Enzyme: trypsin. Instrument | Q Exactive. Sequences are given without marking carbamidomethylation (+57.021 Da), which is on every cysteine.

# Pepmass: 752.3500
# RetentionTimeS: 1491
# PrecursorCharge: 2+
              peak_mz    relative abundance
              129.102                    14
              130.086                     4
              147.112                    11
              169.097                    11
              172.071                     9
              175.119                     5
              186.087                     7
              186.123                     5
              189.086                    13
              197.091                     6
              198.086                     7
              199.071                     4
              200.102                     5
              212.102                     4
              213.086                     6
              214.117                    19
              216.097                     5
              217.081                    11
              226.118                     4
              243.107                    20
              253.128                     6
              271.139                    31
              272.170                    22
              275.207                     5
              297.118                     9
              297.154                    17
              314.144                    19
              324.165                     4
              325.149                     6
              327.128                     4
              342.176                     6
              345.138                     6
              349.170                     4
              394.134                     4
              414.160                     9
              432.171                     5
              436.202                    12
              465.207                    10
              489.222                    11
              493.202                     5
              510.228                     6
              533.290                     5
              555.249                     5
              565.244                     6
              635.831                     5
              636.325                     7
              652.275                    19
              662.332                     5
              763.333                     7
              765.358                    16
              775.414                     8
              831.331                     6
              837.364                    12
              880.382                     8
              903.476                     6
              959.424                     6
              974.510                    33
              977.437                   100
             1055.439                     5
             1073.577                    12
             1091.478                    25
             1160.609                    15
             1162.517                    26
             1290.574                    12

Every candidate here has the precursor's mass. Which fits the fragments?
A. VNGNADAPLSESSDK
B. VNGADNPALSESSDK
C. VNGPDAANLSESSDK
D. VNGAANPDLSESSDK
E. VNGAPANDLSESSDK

It is D, VNGAANPDLSESSDK. Series b and y, matched ions: 9 for A, 11 for B, 9 for C, 15 for D and 12 for E.

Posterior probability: 99%
Peaks accounted for: 129.10: y1-18, 130.09: y1-17, 147.11: y1, 172.07: int(NG), 186.09: int(AN), 186.12: a2, 189.09: int(SE-28), 197.09: b2-17, 199.07: int(SE-18), 200.10: int(GAA), 212.10: int(NP), 213.09: int(PD), 214.12: b2, 217.08: int(SE), 243.11: int(NGA), 253.13: b3-18, 271.14: b3, 314.14: int(NGAA), 324.17: b4-18, 325.15: b4-17, 327.13: int(NPD), 342.18: b4, 349.17: y3, 436.20: y4, 489.22: y9^2, 510.23: b6-17, 565.24: y5, 652.28: y6, 765.36: y7, 880.38: y8, 959.42: y9-18, 977.44: y9, 1091.48: y10, 1162.52: y11, 1290.57: y13